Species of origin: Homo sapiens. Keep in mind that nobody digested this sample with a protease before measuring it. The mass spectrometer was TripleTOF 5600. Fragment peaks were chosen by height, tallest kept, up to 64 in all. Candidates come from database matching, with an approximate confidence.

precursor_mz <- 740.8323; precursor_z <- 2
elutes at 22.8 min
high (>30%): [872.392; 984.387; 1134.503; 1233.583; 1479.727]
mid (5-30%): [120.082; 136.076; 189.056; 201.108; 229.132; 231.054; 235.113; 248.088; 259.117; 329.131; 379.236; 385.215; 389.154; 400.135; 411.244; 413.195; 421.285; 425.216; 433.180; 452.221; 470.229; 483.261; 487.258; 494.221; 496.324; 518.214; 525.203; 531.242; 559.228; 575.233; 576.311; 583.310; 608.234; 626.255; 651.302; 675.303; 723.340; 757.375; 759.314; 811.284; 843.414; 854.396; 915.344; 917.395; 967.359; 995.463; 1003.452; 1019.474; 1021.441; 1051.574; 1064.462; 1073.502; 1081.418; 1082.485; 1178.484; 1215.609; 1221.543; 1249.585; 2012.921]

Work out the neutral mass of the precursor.
1479.650 Da, from (m/z − 1.00728) × 2.

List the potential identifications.
IPISDGSSDFDVND
Confidence: confident

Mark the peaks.
immonium F (120.082); y2-NH3 (231.054); y2 (248.088); PISDG internal (470.229); b6 (583.310); b8 (757.375); b9-H2O (854.396); b9 (872.392); b10 (1019.474); b11 (1134.503); b12 (1233.583)

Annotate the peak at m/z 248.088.
At m/z 248.088: y2, corresponding to the last 2 residues (ND), charge 1+.

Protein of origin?
Low-density lipoprotein receptor-related protein 12 (LRP12, Q9Y561), residues 777 to 790.

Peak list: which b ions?
b6, b8, b9, b10, b11 and b12.

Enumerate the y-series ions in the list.
y2.